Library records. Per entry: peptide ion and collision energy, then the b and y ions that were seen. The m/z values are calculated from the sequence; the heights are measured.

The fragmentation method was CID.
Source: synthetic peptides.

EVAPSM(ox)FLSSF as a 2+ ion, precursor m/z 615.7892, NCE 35
229.118	0.080 "b(2)"
253.118	0.320 "y(2)"
300.155	0.250 "b(3)"
340.150	0.440 "y(3)"
397.208	0.030 "b(4)"
453.234	0.150 "y(4)"
484.240	0.160 "b(5)"
600.303	0.520 "y(5)"
631.276	0.360 "b(6)"
747.338	0.090 "y(6)"
778.344	0.210 "b(7)"
834.370	0.040 "y(7)"
891.428	1.000 "b(8)"
931.423	0.920 "y(8)"
978.460	0.510 "b(9)"
1002.460	0.070 "y(9)"
1065.492	0.530 "b(10)"

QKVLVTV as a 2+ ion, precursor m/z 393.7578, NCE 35
118.086	0.154 "y(1)"
219.134	1.000 "y(2)"
318.202	0.461 "y(3)"
335.218	0.539 "b(6) 2+"
356.229	0.615 "b(3)"
469.313	0.154 "b(4)"
530.355	0.154 "y(5)"
568.382	0.461 "b(5)"
669.429	0.539 "b(6)"

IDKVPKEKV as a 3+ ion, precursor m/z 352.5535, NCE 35
229.118	0.072 "b(2)"
300.689	0.058 "y(5) 2+"
341.218	0.058 "b(6) 2+"
405.740	0.043 "b(7) 2+"
414.271	0.406 "y(7) 2+"
456.282	0.029 "b(4)"
469.787	0.145 "b(8) 2+"
471.785	1.000 "y(8) 2+"
600.372	0.130 "y(5)"
699.440	0.043 "y(6)"

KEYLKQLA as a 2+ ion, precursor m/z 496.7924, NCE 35
203.139	0.100 "y(2)"
258.145	0.090 "b(2)"
331.198	0.050 "y(3)"
395.727	0.040 "b(6) 2+"
421.208	0.110 "b(3)"
452.269	1.000 "b(7) 2+"
459.293	0.140 "y(4)"
534.292	0.300 "b(4)"
572.377	0.080 "y(5)"
662.387	0.320 "b(5)"
735.440	0.290 "y(6)"
790.446	0.220 "b(6)"
864.483	0.310 "y(7)"
903.530	0.020 "b(7)"

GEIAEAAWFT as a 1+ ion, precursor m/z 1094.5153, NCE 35
571.272	0.030 "b(6)"
595.287	0.010 "y(5)"
642.309	0.200 "b(7)"
724.330	0.010 "y(6)"
795.367	0.020 "y(7)"
828.389	0.620 "b(8)"
908.451	0.010 "y(8)"
975.457	1.000 "b(9)"